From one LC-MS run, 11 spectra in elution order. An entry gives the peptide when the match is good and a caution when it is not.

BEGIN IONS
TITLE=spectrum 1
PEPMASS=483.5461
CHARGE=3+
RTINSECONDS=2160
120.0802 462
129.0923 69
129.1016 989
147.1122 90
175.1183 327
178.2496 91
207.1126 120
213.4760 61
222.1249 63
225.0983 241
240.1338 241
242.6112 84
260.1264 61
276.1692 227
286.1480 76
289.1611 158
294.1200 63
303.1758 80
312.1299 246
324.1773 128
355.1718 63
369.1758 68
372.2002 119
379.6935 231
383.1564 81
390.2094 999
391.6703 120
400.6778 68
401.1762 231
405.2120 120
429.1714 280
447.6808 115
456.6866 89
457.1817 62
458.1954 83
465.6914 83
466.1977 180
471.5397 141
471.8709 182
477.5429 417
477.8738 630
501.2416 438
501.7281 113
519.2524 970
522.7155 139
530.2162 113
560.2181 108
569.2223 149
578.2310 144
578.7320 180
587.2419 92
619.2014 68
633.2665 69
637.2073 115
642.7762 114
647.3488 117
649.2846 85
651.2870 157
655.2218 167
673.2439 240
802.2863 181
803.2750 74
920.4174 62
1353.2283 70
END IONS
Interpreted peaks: 175.1183 [y1 +R], 303.1758 [y2 +Q], 390.2094 [y3 +S], 519.2524 [y4 +E], 260.1264 [y4^2], 647.3488 [y5 +K], 324.1773 [y5^2], 458.1954 [y7^2 +D[Cation:Al]E], 522.7155 [y8^2 +E], 587.2419 [y9^2 +E], 651.2870 [y10^2 +K], 276.1692 [b2 +FK], 405.2120 [b3 +E], 673.2439 [b5 +ED[Cation:Al]], 802.2863 [b6 +E], 465.6914 [b7^2 +K], 530.2162 [b8^2 +E], 286.1480 [y2-NH3], 372.2002 [y3-H2O], 501.2416 [y4-H2O], 379.6935 [y6-H2O^2], 578.2310 [y9-H2O^2], 642.7762 [y10-NH3^2], 655.2218 [b5-H2O], 456.6866 [b7-H2O^2], 457.1817 [b7-NH3^2], 477.5429 [parent-H2O^3], 477.8738 [parent-NH3^3], 120.0802 [Imm-F], 578.7320 [y9-H2O^2 M+1]
Top hit: FKEEDEKESQR with an aluminium ion in place of three protons (+23.958 Da) (unlocalised)
Estimated confidence: 0.90
Close rivals: none found

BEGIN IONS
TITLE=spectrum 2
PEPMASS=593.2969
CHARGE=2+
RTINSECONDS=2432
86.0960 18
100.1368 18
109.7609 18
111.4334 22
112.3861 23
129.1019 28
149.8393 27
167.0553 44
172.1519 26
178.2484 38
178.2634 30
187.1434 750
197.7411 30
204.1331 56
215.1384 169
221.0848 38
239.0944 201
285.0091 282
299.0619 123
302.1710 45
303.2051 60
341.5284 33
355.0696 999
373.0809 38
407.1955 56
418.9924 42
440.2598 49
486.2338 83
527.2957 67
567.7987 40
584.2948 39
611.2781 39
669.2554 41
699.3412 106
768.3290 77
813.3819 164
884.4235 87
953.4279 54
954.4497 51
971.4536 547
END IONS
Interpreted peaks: 204.1331 [y2 +GK], 303.2051 [y3 +V], 440.2598 [y4 +H], 527.2957 [y5 +S], 699.3412 [y7 +GD], 813.3819 [y8 +N], 407.1955 [y8^2], 884.4235 [y9 +A], 971.4536 [y10 +S], 486.2338 [y10^2], 215.1384 [b2 +TI], 302.1710 [b3 +S], 129.1019 [y1-H2O], 953.4279 [y10-H2O], 187.1434 [a2], 584.2948 [parent-H2O^2], 86.0960 [Imm-L/I]
Top hit: TISANGDSHVGK
Estimated confidence: 0.99
Close rivals: none found
Matched intensity: 51%

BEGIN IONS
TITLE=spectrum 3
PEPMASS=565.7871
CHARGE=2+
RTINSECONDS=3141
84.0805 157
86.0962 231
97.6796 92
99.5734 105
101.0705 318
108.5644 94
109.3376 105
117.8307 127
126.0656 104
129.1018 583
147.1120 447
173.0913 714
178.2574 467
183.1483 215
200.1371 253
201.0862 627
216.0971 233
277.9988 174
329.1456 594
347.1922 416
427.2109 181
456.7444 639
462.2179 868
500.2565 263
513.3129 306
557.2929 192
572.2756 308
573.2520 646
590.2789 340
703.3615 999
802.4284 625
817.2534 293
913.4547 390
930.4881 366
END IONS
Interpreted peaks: 147.1120 [y1 +K], 347.1922 [y3 +AE], 462.2179 [y4 +N[Deamidated]], 590.2789 [y5 +Q], 703.3615 [y6 +L], 802.4284 [y7 +V], 930.4881 [y8 +Q], 201.0862 [b2 +AE], 329.1456 [b3 +Q], 129.1018 [y1-H2O], 573.2520 [y5-NH3], 913.4547 [y8-NH3], 456.7444 [y8-H2O^2], 173.0913 [a2], 84.0805 [Imm-K-NH3], 86.0962 [Imm-L/I], 101.0705 [Imm-Q]
Top hit: AEQVLQN[Deamidated]AEK
Estimated confidence: 0.99
Close rivals: none found
Matched intensity: 72%

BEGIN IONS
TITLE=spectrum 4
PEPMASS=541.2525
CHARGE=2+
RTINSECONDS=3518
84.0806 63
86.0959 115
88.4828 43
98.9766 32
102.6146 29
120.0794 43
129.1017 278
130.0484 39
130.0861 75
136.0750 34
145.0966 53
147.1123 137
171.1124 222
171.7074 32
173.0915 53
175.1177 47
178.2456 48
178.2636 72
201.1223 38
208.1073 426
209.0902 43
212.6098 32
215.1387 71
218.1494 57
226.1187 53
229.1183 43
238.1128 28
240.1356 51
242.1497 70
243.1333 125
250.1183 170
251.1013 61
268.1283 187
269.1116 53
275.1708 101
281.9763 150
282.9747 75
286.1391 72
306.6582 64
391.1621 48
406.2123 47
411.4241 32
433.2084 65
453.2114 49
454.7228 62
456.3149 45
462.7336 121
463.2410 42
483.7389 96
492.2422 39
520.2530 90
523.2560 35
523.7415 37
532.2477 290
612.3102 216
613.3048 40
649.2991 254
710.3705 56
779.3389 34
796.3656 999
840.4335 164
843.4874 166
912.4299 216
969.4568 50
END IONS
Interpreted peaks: 147.1123 [y1 +K], 218.1494 [y2 +A], 275.1708 [y3 +G], 406.2123 [y4 +M], 520.2530 [y5 +N], 649.2991 [y6 +E], 796.3656 [y7 +F], 462.7336 [y8^2 +K], 286.1391 [b2 +[Acetyl]-DK], 433.2084 [b3 +F], 129.1017 [y1-H2O], 130.0861 [y1-NH3], 201.1223 [y2-NH3], 779.3389 [y7-NH3], 268.1283 [b2-H2O], 269.1116 [b2-NH3], 130.0484 [a1], 532.2477 [parent-H2O^2], 391.1621 [internal FEN], 84.0806 [Imm-K-NH3], 120.0794 [Imm-F]
Top hit: [Acetyl]-DKFENMGAK
Estimated confidence: 0.85
Close rivals: none found
Matched intensity: 46%

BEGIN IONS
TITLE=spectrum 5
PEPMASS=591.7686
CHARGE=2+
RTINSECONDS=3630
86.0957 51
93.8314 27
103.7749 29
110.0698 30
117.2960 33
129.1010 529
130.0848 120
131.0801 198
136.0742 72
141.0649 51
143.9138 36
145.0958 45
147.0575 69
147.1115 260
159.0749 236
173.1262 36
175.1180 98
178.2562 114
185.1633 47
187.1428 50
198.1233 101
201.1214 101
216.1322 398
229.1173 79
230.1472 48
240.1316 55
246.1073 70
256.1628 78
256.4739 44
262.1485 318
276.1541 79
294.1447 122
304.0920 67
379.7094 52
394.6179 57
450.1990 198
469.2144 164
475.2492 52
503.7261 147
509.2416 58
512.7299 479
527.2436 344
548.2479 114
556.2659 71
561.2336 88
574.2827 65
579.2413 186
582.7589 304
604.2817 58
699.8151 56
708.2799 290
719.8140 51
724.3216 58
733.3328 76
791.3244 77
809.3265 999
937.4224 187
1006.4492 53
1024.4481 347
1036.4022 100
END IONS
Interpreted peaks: 147.1115 [y1 +K], 276.1541 [y2 +E], 450.1990 [y3 +C[+71.0371]], 579.2413 [y4 +E], 708.2799 [y5 +E], 809.3265 [y6 +T], 937.4224 [y7 +K], 469.2144 [y7^2], 1024.4481 [y8 +S], 512.7299 [y8^2], 548.2479 [y9^2 +A], 159.0749 [b2 +SA], 246.1073 [b3 +S], 475.2492 [b5 +KT], 604.2817 [b6 +E], 733.3328 [b7 +E], 1036.4022 [b9 +C[+71.0371]E], 129.1010 [y1-H2O], 130.0848 [y1-NH3], 561.2336 [y4-H2O], 791.3244 [y6-H2O], 1006.4492 [y8-H2O], 503.7261 [y8-H2O^2], 141.0649 [b2-H2O], 131.0801 [a2], 582.7589 [parent-H2O^2], 198.1233 [internal SK-H2O], 216.1322 [internal SK], 230.1472 [internal KT], 304.0920 [internal EC[+71.0371]]
Top hit: SASKTEEC[+71.0371]EK
Estimated confidence: 0.90
Close rivals: none found

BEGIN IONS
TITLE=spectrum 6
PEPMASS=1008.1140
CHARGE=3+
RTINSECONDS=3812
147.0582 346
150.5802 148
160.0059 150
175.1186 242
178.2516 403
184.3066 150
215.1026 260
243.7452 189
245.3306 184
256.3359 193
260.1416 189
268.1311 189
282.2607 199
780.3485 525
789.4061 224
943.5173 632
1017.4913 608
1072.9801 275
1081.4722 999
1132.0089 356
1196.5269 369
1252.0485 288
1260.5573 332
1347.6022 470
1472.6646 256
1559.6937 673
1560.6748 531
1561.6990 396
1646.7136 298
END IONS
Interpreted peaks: 175.1186 [y1 +R], 1017.4913 [y9], 1260.5573 [y11 +NE], 1347.6022 [y12 +S], 780.3485 [y14^2 +PD], 1646.7136 [y15 +S], 1081.4722 [y20^2], 1132.0089 [y21^2 +T], 1196.5269 [y22^2 +E], 215.1026 [b2 +VD], 1559.6937 [b14], 1072.9801 [y20-NH3^2], 1252.0485 [y23-NH3^2]
Top hit: VDLC[+71.0371]QETPSTETSPDSNEGGDEEQKVR with an M+1 precursor
Estimated confidence: 0.90
Close rivals: none found

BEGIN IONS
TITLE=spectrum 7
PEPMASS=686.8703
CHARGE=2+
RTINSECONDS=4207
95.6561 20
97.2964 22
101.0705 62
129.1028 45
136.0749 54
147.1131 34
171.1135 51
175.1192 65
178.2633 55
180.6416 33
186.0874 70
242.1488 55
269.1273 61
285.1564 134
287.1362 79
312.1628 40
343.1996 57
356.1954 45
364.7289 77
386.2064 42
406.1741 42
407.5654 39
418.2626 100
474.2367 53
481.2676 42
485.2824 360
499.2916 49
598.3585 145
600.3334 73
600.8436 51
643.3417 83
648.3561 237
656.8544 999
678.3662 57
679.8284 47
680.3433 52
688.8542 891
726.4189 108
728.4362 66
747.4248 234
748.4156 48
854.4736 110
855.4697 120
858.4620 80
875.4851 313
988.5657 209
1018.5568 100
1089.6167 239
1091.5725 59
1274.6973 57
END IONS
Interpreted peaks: 175.1192 [y1 +R], 485.2824 [y4 +PVN], 598.3585 [y5 +L], 726.4189 [y6 +Q], 854.4736 [y7 +Q], 171.1135 [b2 +LG], 242.1488 [b3 +A], 356.1954 [b4 +N], 678.3662 [parent-NH3^2], 101.0705 [Imm-Q], 136.0749 [Imm-Y], 855.4697 [y7 M+1]
Top hit: LGANYQQLPVNR
Estimated confidence: 0.99
Close rivals: none found
Matched intensity: 20%

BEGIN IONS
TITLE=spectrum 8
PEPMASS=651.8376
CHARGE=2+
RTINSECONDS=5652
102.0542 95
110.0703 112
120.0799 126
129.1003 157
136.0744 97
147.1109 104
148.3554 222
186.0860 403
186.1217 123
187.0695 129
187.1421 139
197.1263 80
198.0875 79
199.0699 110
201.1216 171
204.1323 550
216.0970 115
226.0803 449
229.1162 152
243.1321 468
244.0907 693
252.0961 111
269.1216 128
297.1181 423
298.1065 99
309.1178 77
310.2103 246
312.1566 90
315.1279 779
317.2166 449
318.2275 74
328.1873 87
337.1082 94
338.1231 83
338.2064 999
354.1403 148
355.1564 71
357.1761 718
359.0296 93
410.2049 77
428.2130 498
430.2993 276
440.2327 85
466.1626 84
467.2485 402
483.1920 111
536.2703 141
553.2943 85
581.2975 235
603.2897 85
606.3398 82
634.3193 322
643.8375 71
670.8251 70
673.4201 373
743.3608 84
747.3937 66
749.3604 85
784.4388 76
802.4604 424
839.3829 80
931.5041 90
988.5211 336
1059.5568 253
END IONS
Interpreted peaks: 147.1109 [y1 +K], 204.1323 [y2 +G], 317.2166 [y3 +I], 430.2993 [y4 +I], 673.4201 [y7 +GSV], 802.4604 [y8 +E], 931.5041 [y9 +E], 988.5211 [y10 +G], 1059.5568 [y11 +A], 244.0907 [b2 +EN], 315.1279 [b3 +A], 129.1003 [y1-H2O], 186.1217 [y2-H2O], 226.0803 [b2-H2O], 297.1181 [b3-H2O], 354.1403 [b4-H2O], 102.0542 [a1], 216.0970 [a2], 186.0860 [internal NA], 187.0695 [internal GE]
Top hit: ENAGEEGSVIIGK
Estimated confidence: 0.90
Close rivals: none found
Matched intensity: 46%

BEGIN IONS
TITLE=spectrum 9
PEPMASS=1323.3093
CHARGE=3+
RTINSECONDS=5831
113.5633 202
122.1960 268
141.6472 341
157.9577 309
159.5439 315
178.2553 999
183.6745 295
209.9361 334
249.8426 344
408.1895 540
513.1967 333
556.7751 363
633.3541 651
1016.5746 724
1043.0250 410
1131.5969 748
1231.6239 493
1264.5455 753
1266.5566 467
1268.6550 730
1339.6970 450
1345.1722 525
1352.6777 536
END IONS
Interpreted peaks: 633.3541 [y6], 1016.5746 [y10], 1131.5969 [y11 +N[Deamidated]], 1268.6550 [y12 +H], 1339.6970 [y13 +A], 1352.6777 [y25^2], 1264.5455 [b13], 408.1895 [internal PFY]
Top hit: YPTAGSSANSEAQPFYVNSPYGINLAHN[Deamidated]GNLVNTASLK
Estimated confidence: 0.60
Close rivals: none found

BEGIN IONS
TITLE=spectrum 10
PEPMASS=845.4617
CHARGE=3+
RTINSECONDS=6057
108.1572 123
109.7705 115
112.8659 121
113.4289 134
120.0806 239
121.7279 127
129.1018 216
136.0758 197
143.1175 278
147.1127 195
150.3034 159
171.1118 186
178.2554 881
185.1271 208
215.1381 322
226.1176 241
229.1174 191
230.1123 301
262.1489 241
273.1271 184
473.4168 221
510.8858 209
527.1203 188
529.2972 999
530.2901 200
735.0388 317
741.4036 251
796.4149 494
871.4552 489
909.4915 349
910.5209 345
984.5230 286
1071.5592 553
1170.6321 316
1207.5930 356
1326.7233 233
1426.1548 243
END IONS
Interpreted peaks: 147.1127 [y1 +K], 529.2972 [y5], 871.4552 [y8 +DNL], 984.5230 [y9 +L], 1071.5592 [y10 +S], 1170.6321 [y11 +V], 1326.7233 [y13 +GV], 796.4149 [b7], 909.4915 [b8 +L], 129.1018 [y1-H2O], 226.1176 [b2-H2O]
Top hit: DKLVDPQLIAN[Deamidated]GVVSLDNLPGVEK
Estimated confidence: 0.90
Close rivals: none found
Matched intensity: 41%

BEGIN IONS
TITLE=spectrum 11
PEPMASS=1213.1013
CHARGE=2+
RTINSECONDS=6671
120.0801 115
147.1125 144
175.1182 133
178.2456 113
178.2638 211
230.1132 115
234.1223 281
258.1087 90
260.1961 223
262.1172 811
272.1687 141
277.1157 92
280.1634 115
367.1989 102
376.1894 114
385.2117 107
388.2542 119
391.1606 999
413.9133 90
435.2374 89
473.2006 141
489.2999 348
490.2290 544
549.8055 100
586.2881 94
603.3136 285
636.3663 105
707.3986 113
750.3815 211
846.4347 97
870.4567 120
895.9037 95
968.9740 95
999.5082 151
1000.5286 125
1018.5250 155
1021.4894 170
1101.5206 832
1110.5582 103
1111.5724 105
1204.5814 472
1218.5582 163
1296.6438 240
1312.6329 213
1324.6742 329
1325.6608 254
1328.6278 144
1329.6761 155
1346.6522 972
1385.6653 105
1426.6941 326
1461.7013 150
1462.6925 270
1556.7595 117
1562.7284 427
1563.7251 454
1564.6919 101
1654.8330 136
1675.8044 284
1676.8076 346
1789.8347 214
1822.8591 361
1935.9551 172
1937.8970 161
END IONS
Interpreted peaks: 147.1125 [y1 +K], 260.1961 [y2 +L], 388.2542 [y3 +Q], 489.2999 [y4 +T], 636.3663 [y5 +F], 707.3986 [y6 +A], 870.4567 [y7 +Y], 999.5082 [y8 +E], 1324.6742 [y11 +PID], 1461.7013 [y12 +D[Cation:Na]], 1562.7284 [y13 +T], 1675.8044 [y14 +L], 1822.8591 [y15 +F], 1935.9551 [y16 +L], 262.1172 [b2 +NF], 391.1606 [b3 +E], 490.2290 [b4 +V], 603.3136 [b5 +L], 750.3815 [b6 +F], 1101.5206 [b9 +LTD[Cation:Na]], 1426.6941 [b12 +PID], 1789.8347 [b15 +EYA], 473.2006 [b4-NH3], 586.2881 [b5-NH3], 846.4347 [b7-NH3], 234.1223 [a2], 1204.5814 [parent-NH3^2], 230.1132 [internal TQ], 277.1157 [internal FE], 120.0801 [Imm-F], 1563.7251 [y13 M+1], 1676.8076 [y14 M+1]
Top hit: NFEVLFLTDPIDEYAFTQLK, carrying a sodium ion in place of a proton (+21.982 Da) at an undetermined site
Estimated confidence: 0.90
Close rivals: none found

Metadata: Conditions of this sample: organism: Saccharomyces cerevisiae. The protease used was trypsin. Precursors were fragmented using HCD.